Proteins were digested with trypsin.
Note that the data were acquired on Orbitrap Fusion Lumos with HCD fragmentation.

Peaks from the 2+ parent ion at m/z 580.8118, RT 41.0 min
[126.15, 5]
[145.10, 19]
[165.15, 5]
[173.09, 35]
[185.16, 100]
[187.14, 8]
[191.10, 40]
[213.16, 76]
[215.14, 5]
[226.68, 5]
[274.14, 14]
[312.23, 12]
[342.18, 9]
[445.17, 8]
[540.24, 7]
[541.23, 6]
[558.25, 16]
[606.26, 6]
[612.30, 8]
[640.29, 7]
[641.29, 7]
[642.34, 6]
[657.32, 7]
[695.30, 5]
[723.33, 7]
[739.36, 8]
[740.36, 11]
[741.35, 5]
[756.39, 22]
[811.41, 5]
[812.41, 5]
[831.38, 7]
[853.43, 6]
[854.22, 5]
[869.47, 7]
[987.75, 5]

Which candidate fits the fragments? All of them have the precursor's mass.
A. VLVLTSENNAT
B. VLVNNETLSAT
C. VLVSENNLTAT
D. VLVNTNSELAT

The answer is VLVSENNLTAT, option C.

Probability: 99%
Annotation: a2 at 185.16 | b2 at 213.16 | y2 at 191.10 | y2-H2O at 173.09 | b7 at 756.39 | y3-H2O at 274.14 | b3 at 312.23 | int NNL at 342.18 | int LT-CO at 187.14 | b7-NH3 at 739.36 | int SENN at 445.17 | y8-H2O at 831.38 | b8 at 869.47 | b6 at 642.34 | int LT at 215.14